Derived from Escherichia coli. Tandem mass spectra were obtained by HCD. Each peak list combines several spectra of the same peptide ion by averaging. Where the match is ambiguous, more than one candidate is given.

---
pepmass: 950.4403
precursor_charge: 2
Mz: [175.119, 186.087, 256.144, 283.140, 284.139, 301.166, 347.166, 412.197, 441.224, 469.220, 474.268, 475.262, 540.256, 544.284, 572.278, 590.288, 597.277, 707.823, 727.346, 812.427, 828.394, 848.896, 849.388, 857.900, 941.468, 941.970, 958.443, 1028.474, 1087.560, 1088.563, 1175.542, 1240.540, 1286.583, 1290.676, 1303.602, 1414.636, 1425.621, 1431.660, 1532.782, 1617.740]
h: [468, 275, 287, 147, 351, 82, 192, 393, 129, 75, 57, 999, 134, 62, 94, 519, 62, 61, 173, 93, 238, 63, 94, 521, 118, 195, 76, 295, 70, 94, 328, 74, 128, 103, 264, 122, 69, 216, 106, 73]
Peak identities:
y1: 175.12
y3: 347.17
y4: 475.26
y5: 590.29
y6: 727.35
y7: 828.39
y9: 1028.47
y10: 1175.54
y11: 1303.60
y12: 1431.66
y13: 1617.74
y14^2: 857.90
b2: 186.09
b3: 283.14
b4: 469.22
b5: 597.28
b12: 1425.62
y5-18: 572.28
y11-17: 1286.58
y12-17: 1414.64
y12-17^2: 707.82
y14-18^2: 848.90
y14-17^2: 849.39
a4: 441.22
int PW-28: 256.14
int PW: 284.14
int PWQ: 412.20
int PWQQ: 540.26
Top candidate: ANPWQQFAETHN[Deamidated]KGDR
Match confidence: 99%
Elemental formula: C82H118N26O27; Explained intensity: 86%; Order not shown by the fragments: A1-N2, A8-E9, G14-D15